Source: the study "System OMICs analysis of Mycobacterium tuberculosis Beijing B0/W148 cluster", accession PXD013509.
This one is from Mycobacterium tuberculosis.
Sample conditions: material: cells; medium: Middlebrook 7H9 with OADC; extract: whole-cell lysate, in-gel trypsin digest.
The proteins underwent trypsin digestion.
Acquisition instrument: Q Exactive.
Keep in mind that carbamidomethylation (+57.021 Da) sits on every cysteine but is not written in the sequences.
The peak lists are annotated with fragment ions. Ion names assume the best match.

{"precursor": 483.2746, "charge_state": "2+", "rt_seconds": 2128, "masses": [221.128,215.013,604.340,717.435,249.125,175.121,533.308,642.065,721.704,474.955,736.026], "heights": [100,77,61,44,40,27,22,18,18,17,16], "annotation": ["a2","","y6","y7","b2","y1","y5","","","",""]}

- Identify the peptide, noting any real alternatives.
  * TFIASTGLR | very strong, 99%

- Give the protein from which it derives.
  NAD(P)H dehydrogenase (quinone) (lpdA, P9WHH7), residues 53 to 61.

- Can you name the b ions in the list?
  b2.

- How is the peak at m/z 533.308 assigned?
  m/z 533.308 is assigned as y5, that is, the last 5 residues (STGLR), charge 1+.

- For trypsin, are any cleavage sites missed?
  No missed cleavages.